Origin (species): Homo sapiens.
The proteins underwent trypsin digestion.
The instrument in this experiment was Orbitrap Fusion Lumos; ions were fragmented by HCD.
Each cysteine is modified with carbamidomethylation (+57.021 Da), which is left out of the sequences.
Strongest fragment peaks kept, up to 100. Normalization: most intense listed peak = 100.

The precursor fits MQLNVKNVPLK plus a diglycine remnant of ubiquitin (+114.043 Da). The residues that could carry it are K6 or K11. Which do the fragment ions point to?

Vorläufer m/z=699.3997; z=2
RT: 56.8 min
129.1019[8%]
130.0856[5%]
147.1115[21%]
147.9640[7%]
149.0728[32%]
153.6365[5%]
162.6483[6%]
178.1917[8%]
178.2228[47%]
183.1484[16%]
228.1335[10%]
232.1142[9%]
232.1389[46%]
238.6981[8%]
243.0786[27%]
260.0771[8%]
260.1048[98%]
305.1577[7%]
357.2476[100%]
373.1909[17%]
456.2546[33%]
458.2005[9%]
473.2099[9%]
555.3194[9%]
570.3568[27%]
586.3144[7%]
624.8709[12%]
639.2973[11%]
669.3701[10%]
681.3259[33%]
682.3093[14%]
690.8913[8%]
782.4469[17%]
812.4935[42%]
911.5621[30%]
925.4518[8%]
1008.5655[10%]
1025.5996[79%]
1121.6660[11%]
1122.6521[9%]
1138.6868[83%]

MQLNVK[GG]NVPLK, with K6 as the site. Placement on K6 fits y1 at 147.1115 and y3 at 357.2476; placement on K11 does not.

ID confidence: 0.99
Matched peaks:
y1-H2O 129.10
y1-NH3 130.09
y1 147.11
internal LN 228.13
b2-NH3 243.08
b2 260.10
y3 357.25
b3 373.19
internal NVK[GG] 456.25
internal VK[GG]NV 555.32
y5 570.36
y6 812.49
y7 911.56
b7-NH3 925.45
y8 1025.60
y9-NH3 1121.67
y9 1138.69